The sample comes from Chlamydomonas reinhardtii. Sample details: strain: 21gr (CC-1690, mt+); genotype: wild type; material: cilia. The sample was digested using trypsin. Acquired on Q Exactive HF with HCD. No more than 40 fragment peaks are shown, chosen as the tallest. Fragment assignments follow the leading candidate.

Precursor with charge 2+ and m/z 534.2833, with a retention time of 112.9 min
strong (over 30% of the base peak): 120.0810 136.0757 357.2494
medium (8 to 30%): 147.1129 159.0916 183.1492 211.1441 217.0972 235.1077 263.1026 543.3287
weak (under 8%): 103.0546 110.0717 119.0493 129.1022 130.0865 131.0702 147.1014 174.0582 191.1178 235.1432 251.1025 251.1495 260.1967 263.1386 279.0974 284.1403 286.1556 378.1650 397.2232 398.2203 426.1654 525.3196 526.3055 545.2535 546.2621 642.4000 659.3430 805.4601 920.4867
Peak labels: immonium F (120.0810); immonium Y (136.0757); y3 (357.2494); a2 (235.1077); y4 (543.3287); y1 (147.1129); b2 (263.1026); immonium W (159.0916); int(PI-CO) (183.1492); int(PI) (211.1441); y6 (805.4601); int(YV-CO) (235.1432); y7 (920.4867); y1-NH3 (130.0865); int(DY) (279.0974); y1-H2O (129.1022); y2 (260.1967); int(WPI) (397.2232); b3 (426.1654); int(DYV) (378.1650); y5 (642.4000); y4-NH3 (526.3055); y4-H2O (525.3196); int(VW) (286.1556); int(YV) (263.1386); int(WP) (284.1403); int(DY-CO) (251.1025)
Sequence: FDYVWPIK
Confidence: confident
Alternatives: nothing close
Modifications: none | Formula: C55H74N10O12 | Monoisotopic mass: 1066.5488 Da | Intensity explained: 86% | Bond coverage: 7 of 7 | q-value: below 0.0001 | Order not shown by the fragments: none